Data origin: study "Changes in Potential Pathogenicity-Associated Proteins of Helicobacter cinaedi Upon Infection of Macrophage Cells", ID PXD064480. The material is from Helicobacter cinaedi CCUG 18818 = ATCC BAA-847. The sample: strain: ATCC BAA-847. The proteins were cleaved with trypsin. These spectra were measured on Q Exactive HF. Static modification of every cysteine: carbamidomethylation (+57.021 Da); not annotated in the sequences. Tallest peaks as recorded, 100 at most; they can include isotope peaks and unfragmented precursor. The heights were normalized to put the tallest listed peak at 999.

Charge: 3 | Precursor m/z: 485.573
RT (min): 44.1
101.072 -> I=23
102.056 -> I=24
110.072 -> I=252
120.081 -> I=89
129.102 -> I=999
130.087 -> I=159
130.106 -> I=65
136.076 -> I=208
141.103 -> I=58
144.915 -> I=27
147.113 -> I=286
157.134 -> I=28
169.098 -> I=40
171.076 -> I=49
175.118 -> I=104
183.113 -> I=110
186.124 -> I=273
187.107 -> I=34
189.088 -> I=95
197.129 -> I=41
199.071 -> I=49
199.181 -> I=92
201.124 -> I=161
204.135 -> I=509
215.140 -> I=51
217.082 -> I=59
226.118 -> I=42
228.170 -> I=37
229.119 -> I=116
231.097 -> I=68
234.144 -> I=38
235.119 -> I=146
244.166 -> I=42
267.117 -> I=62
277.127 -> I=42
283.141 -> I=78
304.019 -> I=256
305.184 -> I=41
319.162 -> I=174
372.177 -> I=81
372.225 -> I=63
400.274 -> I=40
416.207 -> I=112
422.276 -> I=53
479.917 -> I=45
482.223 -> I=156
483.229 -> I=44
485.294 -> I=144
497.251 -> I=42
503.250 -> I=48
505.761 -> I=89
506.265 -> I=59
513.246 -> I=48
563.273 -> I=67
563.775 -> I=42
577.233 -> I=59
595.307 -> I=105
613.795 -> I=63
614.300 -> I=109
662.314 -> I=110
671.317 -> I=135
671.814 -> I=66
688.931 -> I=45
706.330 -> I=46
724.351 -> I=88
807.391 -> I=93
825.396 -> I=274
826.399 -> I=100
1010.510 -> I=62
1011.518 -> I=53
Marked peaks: {"147.113": "y1", "204.135": "y2", "319.162": "y3", "482.223": "y4", "595.307": "y5", "724.351": "y6", "825.396": "y7", "1010.510": "y9", "505.761": "y9^2", "563.273": "y10^2", "613.795": "y11^2", "671.317": "y12^2", "229.119": "b2", "129.102": "y1-18", "130.087": "y1-17", "186.124": "y2-18", "187.107": "y2-17", "706.330": "y6-18", "807.391": "y7-18", "497.251": "y9-17^2", "662.314": "y12-18^2", "201.124": "a2", "189.088": "internal DT-28", "199.071": "internal DT-18", "217.082": "internal DT", "231.097": "internal TE", "102.056": "imm(E)", "136.076": "imm(Y)", "130.106": "y1-18+i", "483.229": "y4+i", "506.265": "y9^2+i", "563.775": "y10^2+i", "671.814": "y12^2+i", "826.399": "y7+i", "1011.518": "y9+i"}
Call: IDTDGKTELYDGK (0.99)
Mods: none
Molecular formula: C62H99N15O25
Intensity explained: 66%
Cleavages seen: 11 of 12
Protein: Multifunctional fusion protein (rpoB, A0ABN0B7Z4)
Residues: 1237-1249